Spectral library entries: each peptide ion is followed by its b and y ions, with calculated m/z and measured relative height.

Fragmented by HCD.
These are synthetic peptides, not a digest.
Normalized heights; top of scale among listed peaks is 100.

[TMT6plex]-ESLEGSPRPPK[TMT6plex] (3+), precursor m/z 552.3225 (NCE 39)
<pre>
- 237.17 (8) y2++,
- 285.69 (67) y3++,
- 359.21 (30) b1,
- 363.74 (1) y4++,
- 376.28 (73) y1,
- 412.27 (23) y5++,
- 446.24 (21) b2,
- 455.79 (4) y6++,
- 473.33 (55) y2,
- 484.30 (100) y7++,
- 543.29 (72) b8++,
- 548.82 (7) y8++,
- 559.33 (26) b3,
- 570.38 (95) y3,
- 591.82 (2) b9++,
- 605.36 (9) y9++,
- 648.88 (31) y10++,
- 688.37 (36) b4,
- 745.39 (21) b5,
- 823.54 (2) y5,
- 832.42 (27) b6,
- 929.48 (2) b7,
- 967.59 (2) y7,
- 1096.63 (2) y8
</pre>

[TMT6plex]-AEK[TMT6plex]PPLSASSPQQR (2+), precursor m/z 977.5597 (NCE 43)
<pre>
- 175.12 (65) y1,
- 301.21 (50) b1,
- 303.18 (15) y2,
- 430.25 (90) b2,
- 528.29 (50) y4,
- 591.37 (27) b7++,
- 615.32 (19) y5,
- 626.89 (16) b8++,
- 670.40 (13) b9++,
- 702.35 (13) y6,
- 713.92 (14) b10++,
- 762.94 (12) y12++,
- 773.39 (13) y7,
- 787.51 (91) b3,
- 860.42 (23) y8,
- 884.56 (9) b4,
- 973.51 (7) y9,
- 1070.56 (30) y10,
- 1167.61 (100) y11,
- 1524.87 (7) y12
</pre>

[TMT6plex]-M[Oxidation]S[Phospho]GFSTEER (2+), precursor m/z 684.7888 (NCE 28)
<pre>
- 175.12 (53) y1,
- 304.16 (100) y2,
- 377.21 (14) b1,
- 433.20 (8) y3,
- 534.25 (12) y4,
- 544.20 (15) b2,
- 621.28 (22) y5,
- 748.29 (10) b4,
- 768.35 (5) y6,
- 825.37 (65) y7,
- 992.37 (6) y8,
- 1065.42 (11) b7,
- 1194.46 (6) b8
</pre>

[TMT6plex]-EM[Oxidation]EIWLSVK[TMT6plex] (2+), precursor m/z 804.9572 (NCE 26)
<pre>
- 359.21 (33) b1,
- 376.28 (100) y1,
- 475.34 (22) y2,
- 562.38 (78) y3,
- 635.29 (22) b3,
- 675.46 (33) y4,
- 748.37 (44) b4,
- 861.54 (78) y5,
- 934.45 (22) b5,
- 974.62 (22) y6,
- 1047.54 (33) b6,
- 1103.67 (11) y7,
- 1134.57 (11) b7,
- 1233.64 (22) b8,
- 1250.70 (11) y8
</pre>

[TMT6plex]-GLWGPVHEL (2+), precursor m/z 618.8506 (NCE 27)
<pre>
- 261.14 (2) y2,
- 398.20 (40) y3,
- 400.28 (5) b2,
- 488.78 (85) b7++,
- 497.27 (1) y4,
- 553.30 (100) b8++,
- 586.36 (8) b3,
- 594.32 (3) y5,
- 643.38 (13) b4,
- 651.35 (3) y6,
- 740.43 (2) b5,
- 839.50 (38) b6,
- 976.56 (3) b7
</pre>

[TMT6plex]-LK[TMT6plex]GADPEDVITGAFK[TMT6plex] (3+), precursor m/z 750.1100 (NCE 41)
<pre>
- 343.25 (4) b1,
- 350.76 (2) b2++,
- 376.28 (15) y1,
- 379.27 (2) b3++,
- 414.79 (5) b4++,
- 472.30 (100) b5++,
- 520.83 (1) b6++,
- 523.34 (14) y2,
- 585.35 (6) b7++,
- 594.38 (7) y3,
- 642.86 (69) b8++,
- 651.40 (18) y4,
- 692.40 (7) b9++,
- 700.51 (2) b2,
- 748.94 (1) b10++,
- 752.45 (23) y5,
- 757.53 (1) b3,
- 828.57 (1) b4,
- 865.53 (7) y6,
- 943.60 (11) b5,
- 964.60 (3) y7,
- 1079.63 (1) y8,
- 1284.72 (5) b8,
- 1305.73 (3) y10
</pre>

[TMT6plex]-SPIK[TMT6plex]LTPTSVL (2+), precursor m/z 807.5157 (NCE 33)
<pre>
- 231.17 (3) y2,
- 317.20 (37) b1,
- 318.20 (4) y3,
- 499.34 (27) b5++,
- 516.30 (25) y5,
- 527.34 (5) b3,
- 549.87 (100) b6++,
- 598.39 (2) b7++,
- 617.35 (4) y6,
- 648.92 (42) b8++,
- 649.42 (21) y10++,
- 692.43 (97) b9++,
- 741.97 (78) b10++,
- 884.60 (5) b4,
- 997.68 (7) b5,
- 1087.69 (3) y8,
- 1098.73 (20) b6,
- 1296.83 (1) b8,
- 1297.83 (14) y10
</pre>

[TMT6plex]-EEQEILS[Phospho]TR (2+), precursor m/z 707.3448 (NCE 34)
<pre>
- 175.12 (62) y1,
- 276.17 (58) y2,
- 359.21 (67) b1,
- 443.16 (2) y3,
- 488.26 (35) b2,
- 616.31 (29) b3,
- 745.36 (100) b4,
- 858.44 (51) b5,
- 971.52 (12) b6
</pre>

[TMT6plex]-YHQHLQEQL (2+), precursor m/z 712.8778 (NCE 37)
<pre>
- 132.10 (2) y1,
- 260.16 (6) y2,
- 384.21 (100) y6++,
- 389.20 (6) y3,
- 393.23 (18) b1,
- 398.21 (94) b4++,
- 454.75 (42) b5++,
- 517.26 (2) y4,
- 518.78 (46) b6++,
- 530.29 (32) b2,
- 583.30 (28) b7++,
- 630.35 (9) y5,
- 647.33 (8) b8++,
- 658.35 (50) b3,
- 767.40 (12) y6,
- 795.41 (27) b4,
- 908.49 (9) b5,
- 1036.55 (3) b6,
- 1165.60 (1) b7
</pre>

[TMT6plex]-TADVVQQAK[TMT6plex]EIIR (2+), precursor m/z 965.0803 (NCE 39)
<pre>
- 175.12 (28) y1,
- 288.20 (5) y2,
- 331.22 (22) b1,
- 401.29 (13) y3,
- 402.26 (12) b2,
- 517.28 (100) b3,
- 530.33 (6) y4,
- 616.35 (25) b4,
- 700.42 (4) b9++,
- 706.94 (3) y10++,
- 715.42 (16) b5,
- 764.94 (7) b10++,
- 843.48 (10) b6,
- 887.59 (4) y5,
- 958.62 (7) y6,
- 971.54 (8) b7,
- 1042.57 (5) b8,
- 1086.68 (6) y7,
- 1214.74 (9) y8,
- 1313.81 (10) y9,
- 1412.88 (23) y10,
- 1527.91 (6) y11,
- 1528.87 (4) b10,
- 1598.94 (7) y12
</pre>

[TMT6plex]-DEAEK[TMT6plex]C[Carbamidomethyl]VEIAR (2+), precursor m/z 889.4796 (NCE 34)
<pre>
- 175.12 (100) y1,
- 246.16 (18) y2,
- 345.20 (56) b1,
- 359.24 (53) y3,
- 474.24 (40) b2,
- 488.28 (13) y4,
- 516.29 (7) b5++,
- 545.28 (22) b3,
- 552.82 (16) y7++,
- 587.35 (14) y5,
- 596.31 (21) b6++,
- 617.34 (6) y8++,
- 645.84 (18) b7++,
- 652.86 (17) y9++,
- 674.32 (33) b4,
- 710.36 (73) b8++,
- 717.38 (49) y10++,
- 747.38 (18) y6,
- 766.91 (22) b9++,
- 802.42 (24) b10++,
- 1031.58 (11) b5,
- 1104.64 (21) y7,
- 1191.61 (13) b6,
- 1233.68 (9) y8,
- 1290.68 (9) b7,
- 1304.72 (20) y9,
- 1419.72 (23) b8,
- 1433.76 (23) y10,
- 1532.80 (13) b9,
- 1603.84 (41) b10
</pre>

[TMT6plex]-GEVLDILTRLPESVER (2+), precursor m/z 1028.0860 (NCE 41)
<pre>
- 175.12 (65) y1,
- 287.19 (12) b1,
- 304.16 (7) y2,
- 403.23 (5) y3,
- 416.23 (58) b2,
- 490.26 (32) y4,
- 515.30 (36) b3,
- 613.87 (10) b9++,
- 619.30 (2) y5,
- 628.39 (18) b4,
- 656.88 (45) y11++,
- 670.41 (3) b10++,
- 714.40 (4) y12++,
- 716.36 (25) y6,
- 743.41 (100) b5,
- 770.94 (1) y13++,
- 783.46 (6) b12++,
- 820.47 (6) y14++,
- 826.97 (5) b13++,
- 829.44 (14) y7,
- 856.50 (24) b6,
- 876.51 (3) b14++,
- 941.03 (7) b15++,
- 969.58 (13) b7,
- 1070.63 (4) b8,
- 1226.73 (8) b9,
- 1312.76 (2) y11,
- 1339.81 (2) b10,
- 1565.91 (1) b12
</pre>

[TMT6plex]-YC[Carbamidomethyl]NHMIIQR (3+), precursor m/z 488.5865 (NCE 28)
<pre>
- 175.12 (22) y1,
- 303.18 (10) y2,
- 393.23 (3) b1,
- 399.23 (17) y6++,
- 402.69 (97) b4++,
- 416.26 (38) y3,
- 468.21 (33) b5++,
- 524.75 (15) b6++,
- 529.35 (100) y4,
- 553.26 (10) b2,
- 581.29 (5) b7++,
- 645.32 (3) b8++,
- 660.39 (71) y5,
- 667.31 (46) b3,
- 797.45 (4) y6,
- 804.37 (14) b4
</pre>

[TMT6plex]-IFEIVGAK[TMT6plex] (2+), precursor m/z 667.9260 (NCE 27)
<pre>
- 343.25 (100) b1,
- 376.28 (31) y1,
- 447.31 (12) y2,
- 490.32 (24) b2,
- 504.33 (82) y3,
- 603.40 (84) y4,
- 619.37 (63) b3,
- 716.49 (35) y5,
- 732.45 (53) b4,
- 831.52 (45) b5,
- 845.53 (33) y6,
- 888.54 (12) b6,
- 959.58 (11) b7,
- 992.60 (62) y7
</pre>